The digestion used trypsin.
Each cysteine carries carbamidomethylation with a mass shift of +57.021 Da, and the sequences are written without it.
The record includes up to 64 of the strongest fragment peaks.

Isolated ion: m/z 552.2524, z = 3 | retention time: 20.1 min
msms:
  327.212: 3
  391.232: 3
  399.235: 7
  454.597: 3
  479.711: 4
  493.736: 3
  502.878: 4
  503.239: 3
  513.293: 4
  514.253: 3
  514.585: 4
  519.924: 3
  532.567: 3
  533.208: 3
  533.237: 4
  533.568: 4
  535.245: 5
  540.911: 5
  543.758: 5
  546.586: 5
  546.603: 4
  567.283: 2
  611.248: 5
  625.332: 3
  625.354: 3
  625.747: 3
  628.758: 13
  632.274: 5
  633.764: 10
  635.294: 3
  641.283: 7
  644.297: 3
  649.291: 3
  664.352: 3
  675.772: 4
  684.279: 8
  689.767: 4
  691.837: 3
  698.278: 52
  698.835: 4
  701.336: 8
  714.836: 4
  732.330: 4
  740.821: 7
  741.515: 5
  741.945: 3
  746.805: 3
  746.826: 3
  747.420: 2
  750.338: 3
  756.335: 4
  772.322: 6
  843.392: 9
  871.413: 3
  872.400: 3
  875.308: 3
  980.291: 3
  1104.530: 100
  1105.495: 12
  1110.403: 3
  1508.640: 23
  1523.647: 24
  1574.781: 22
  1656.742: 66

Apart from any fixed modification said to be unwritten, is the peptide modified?
Yes, specifically phosphorylation on Y7 and phosphorylation on Y8.

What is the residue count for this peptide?
A total of 11 residues.

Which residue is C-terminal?
Lysine [K].

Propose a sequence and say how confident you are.
- RIEPQRY(ph)Y(ph)ELK 99%

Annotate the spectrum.
399.235 = b3 | 503.239 = b7-18^2 | 546.586 = prec-17^3 | 628.758 = y8^2 | 632.274 = y4 | 633.764 = b8^2 | 684.279 = y9-18^2 | 689.767 = b9-17^2 | 698.278 = b9^2 | 740.821 = y10-18^2 | 875.308 = y5 | 1508.640 = b10